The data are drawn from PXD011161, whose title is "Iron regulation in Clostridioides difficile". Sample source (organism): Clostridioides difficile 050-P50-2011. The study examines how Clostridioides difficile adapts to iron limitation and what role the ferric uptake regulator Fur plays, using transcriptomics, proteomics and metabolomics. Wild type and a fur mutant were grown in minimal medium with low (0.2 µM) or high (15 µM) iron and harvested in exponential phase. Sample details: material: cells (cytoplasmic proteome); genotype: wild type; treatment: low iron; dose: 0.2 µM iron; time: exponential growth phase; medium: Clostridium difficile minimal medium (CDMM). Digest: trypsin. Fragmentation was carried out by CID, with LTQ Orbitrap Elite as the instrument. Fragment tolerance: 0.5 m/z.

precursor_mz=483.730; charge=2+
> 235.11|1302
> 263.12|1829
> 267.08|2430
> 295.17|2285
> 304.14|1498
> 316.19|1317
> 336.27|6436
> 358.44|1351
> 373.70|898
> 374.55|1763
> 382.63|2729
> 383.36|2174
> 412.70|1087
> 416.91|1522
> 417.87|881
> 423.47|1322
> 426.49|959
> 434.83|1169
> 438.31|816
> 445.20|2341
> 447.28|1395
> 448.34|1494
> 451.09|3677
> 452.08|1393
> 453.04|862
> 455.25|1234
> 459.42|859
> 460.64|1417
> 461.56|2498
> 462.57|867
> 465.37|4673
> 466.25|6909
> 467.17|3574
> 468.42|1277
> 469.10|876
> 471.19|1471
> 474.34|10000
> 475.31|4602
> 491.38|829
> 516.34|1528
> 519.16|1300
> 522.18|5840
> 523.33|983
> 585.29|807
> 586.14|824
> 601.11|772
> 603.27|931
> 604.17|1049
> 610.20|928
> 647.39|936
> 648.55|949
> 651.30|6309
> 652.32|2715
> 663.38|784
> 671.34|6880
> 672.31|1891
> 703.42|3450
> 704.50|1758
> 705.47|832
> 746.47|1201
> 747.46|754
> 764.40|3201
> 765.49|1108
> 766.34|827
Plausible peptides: {"SDIEAFER": "high, 99%"}
Modified residues: none
Formula: C41H63N11O16
Observed mass: 965.445 Da
Explained peaks: 304.14 is y2, 451.09 is y3, 522.18 is y4, 651.30 is y5, 764.40 is y6, 316.19 is b3, 445.20 is b4, 663.38 is b6, 452.08 is y3 13C, 523.33 is y4 13C, 652.32 is y5 13C, 765.49 is y6 13C